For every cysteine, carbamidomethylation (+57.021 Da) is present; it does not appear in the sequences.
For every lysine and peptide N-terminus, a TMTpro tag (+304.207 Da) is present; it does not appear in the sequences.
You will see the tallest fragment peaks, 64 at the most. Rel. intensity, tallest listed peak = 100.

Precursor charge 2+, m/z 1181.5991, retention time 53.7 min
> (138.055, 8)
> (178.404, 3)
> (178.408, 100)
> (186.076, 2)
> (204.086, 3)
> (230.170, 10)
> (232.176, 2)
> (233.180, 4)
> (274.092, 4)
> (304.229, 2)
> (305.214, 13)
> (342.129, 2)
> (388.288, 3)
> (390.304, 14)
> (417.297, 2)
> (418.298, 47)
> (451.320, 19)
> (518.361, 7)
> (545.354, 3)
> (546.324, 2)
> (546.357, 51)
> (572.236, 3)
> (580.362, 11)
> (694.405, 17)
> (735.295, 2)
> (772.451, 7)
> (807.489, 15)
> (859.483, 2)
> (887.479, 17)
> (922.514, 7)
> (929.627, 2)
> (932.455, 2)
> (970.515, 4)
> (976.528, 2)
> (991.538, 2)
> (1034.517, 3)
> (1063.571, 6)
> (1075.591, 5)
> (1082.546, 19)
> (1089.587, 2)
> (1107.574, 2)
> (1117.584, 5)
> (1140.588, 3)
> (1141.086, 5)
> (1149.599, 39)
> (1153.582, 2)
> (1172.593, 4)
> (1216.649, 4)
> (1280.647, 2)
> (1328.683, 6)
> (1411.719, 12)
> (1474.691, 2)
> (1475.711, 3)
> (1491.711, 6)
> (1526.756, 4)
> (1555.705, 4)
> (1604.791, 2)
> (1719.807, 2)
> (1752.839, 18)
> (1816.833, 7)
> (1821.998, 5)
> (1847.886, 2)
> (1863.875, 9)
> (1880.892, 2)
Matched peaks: 546.357 = b2+, 418.298 = b1+, 1149.599 = parent-CH4SO++, 1082.546 = y6+, 451.320 = y1+, 1752.839 = y12-CH4SO+, 694.405 = y3+, 887.479 = b5+, 807.489 = y4+, 390.304 = a1+, 305.214 = tag ion, 1411.719 = y9-CH4SO+, 580.362 = y2+, 1816.833 = y12+, 518.361 = a2+, 772.451 = b4+, 922.514 = y5+, 1328.683 = y8+, 1491.711 = b10-CH4SO+, 1117.584 = b7-CH4SO+, 1555.705 = b10+, 1216.649 = b8-CH4SO+, 1526.756 = y10-CH4SO+, 970.515 = b6-CH4SO+, 1172.593 = parent-H2O++, 1475.711 = y9+, 1034.517 = b6+, 1604.791 = b11-CH4SO+, 342.129 = internal PED, 1280.647 = b8+, 1880.892 = y13-CH4SO+, 859.483 = a5+, 1847.886 = b13-CH4SO+
Best match: IQPEDM(ox)FVCDINEK [near certain]
Modifications: oxidation on M6 | Chemical formula: C90[13C]14H166N20[15N]4O33S2 | Calculated mass: 2361.1842 Da | Bonds covered: 11 of 13 | Measured neutral mass: 2361.184 Da | Residues whose order the peaks leave open: P3-E4, F7-V8

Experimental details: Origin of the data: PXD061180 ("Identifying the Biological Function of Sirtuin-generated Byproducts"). The sample comes from Homo sapiens. The proteins had been digested by trypsin. Instrument: Orbitrap Fusion Lumos (fragmentation by HCD).